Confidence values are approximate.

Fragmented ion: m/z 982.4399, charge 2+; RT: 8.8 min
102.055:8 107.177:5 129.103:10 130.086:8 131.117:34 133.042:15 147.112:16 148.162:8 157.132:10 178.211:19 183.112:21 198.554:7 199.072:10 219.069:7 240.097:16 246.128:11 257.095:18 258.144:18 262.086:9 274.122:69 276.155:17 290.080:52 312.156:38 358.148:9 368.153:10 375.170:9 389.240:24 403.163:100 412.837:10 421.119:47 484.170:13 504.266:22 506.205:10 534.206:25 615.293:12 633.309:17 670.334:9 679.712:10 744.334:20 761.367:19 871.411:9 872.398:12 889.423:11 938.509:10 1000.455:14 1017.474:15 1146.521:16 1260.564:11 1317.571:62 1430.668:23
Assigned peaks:
y1 147.112
y2 276.155
y3 389.240
y4 504.266
y5 633.309
y6 761.367
y7 889.423
y8 1017.474
y9 1146.521
y10 1260.564
y11 1317.571
y12 1430.668
b2 274.122
b3 403.163
b4 534.206
y1-H2O 129.103
y1-NH3 130.086
y2-H2O 258.144
y5-H2O 615.293
y6-NH3 744.334
y7-H2O 871.411
y7-NH3 872.398
y8-NH3 1000.455
a2 246.128
a3 375.170
a4 506.205
int C(cam)E-CO 262.086
int C(cam)E 290.080
int C(cam)EM 421.119
immonium E 102.055
immonium C(cam) 133.042
Potential peptides:
* LC(cam)EMLGNEQQQEDLEK - high, 99%
Modified residues: carbamidomethylation on C2; Molecular formula: C79H130N22O32S2; Theoretical neutral mass: 1962.8663 Da; Error: -0.5 ppm; Matched intensity: 73%; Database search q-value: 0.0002; Observed mass: 1962.865 Da; Order not fixed by the main ion series: L1-C2

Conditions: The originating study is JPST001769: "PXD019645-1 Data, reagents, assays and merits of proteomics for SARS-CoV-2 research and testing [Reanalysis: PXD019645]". The data also served to build spectral libraries for DIA and PRM assays of SARS-CoV-2 proteins. The enzyme used for digestion was trypsin. Instrument for these spectra: Orbitrap Fusion Lumos.